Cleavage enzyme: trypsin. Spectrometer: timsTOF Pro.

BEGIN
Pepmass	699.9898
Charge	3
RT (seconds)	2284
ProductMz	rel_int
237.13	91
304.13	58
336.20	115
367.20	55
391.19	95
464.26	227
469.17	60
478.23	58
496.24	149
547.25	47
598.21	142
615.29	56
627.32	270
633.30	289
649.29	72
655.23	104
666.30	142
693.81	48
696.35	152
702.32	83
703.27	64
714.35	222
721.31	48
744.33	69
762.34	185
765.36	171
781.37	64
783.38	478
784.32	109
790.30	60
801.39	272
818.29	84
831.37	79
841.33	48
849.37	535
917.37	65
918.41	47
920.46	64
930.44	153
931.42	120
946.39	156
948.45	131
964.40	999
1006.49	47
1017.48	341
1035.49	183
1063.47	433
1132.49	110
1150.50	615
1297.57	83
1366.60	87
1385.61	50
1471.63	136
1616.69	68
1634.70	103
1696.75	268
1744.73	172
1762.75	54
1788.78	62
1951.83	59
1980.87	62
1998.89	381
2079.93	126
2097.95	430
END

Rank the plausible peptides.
{"VHVQYSSFSVDSEHEGYK": "99%"}

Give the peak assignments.
- 367.20: y_3+
- 496.24: y_4+
- 633.30: y_5+
- 762.34: y_6+
- 849.37: y_7+
- 964.40: y_8+
- 1063.47: y_9+
- 1150.50: y_10+
- 1297.57: y_11+
- 649.29: y_11++
- 1471.63: y_13+
- 1634.70: y_14+
- 1762.75: y_15+
- 931.42: y_16++
- 1998.89: y_17+
- 237.13: b_2+
- 336.20: b_3+
- 464.26: b_4+
- 627.32: b_5+
- 714.35: b_6+
- 801.39: b_7+
- 948.45: b_8+
- 1035.49: b_9+
- 1788.78: b_16+
- 1951.83: b_17+
- 478.23: y_4-H2O+
- 615.29: y_5-H2O+
- 744.33: y_6-H2O+
- 831.37: y_7-H2O+
- 946.39: y_8-H2O+
- 1132.49: y_10-H2O+
- 1616.69: y_14-H2O+
- 1744.73: y_15-H2O+
- 1980.87: y_17-H2O+
- 696.35: b_6-H2O+
- 783.38: b_7-H2O+
- 930.44: b_8-H2O+
- 1017.48: b_9-H2O+
- 920.46: a_8+
- 2097.95: precursor+
- 469.17: internal DSEH